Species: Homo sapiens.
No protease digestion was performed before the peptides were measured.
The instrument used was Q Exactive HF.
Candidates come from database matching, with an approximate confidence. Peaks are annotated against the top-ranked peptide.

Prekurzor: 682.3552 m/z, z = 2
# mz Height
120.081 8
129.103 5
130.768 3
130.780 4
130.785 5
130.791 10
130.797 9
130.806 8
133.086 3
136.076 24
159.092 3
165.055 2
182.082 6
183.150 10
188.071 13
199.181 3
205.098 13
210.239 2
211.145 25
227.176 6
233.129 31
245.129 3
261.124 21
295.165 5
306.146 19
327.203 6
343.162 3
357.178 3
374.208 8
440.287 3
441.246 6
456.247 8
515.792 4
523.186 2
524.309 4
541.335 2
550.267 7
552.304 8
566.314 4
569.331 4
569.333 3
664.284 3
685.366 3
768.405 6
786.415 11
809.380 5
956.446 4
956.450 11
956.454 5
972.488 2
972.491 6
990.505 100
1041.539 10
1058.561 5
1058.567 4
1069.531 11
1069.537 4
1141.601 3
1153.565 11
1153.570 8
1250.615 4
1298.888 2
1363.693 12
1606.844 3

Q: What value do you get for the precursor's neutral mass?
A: The calculation (m/z − 1.00728) × 2 returns 1362.696 Da.

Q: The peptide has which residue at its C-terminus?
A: Tryptophan, W.

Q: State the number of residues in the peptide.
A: Peptide length = 11 residues.

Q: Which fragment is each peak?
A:
205.098,y1 +W
306.146,y2 +T
550.267,y4 +PF
990.505,y8
1153.570,y9 +Y
1250.615,y10 +P
211.145,b2 +IP
374.208,b3 +Y
1058.567,b9
972.491,y8-H2O
1041.539,b9-NH3
1141.601,b10-H2O
183.150,a2
233.129,int PY-CO
245.129,int PF
261.124,int PY
327.203,int PTK
441.246,int PTKN
685.366,int PTKNPF
120.081,Imm-F
136.076,Imm-Y
159.092,Imm-W

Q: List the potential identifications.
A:
1) IPYPTKNPFTW [99%]

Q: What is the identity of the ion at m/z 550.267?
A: The peak at m/z 550.267 is assigned to y4, which represents the last 4 residues (PFTW), charge 1+.

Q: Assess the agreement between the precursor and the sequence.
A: Calculated m/z 682.3559 implies an error of -1.0 ppm.

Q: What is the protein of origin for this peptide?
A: Very-long-chain enoyl-CoA reductase (TECR, Q9NZ01), residues 228 to 238.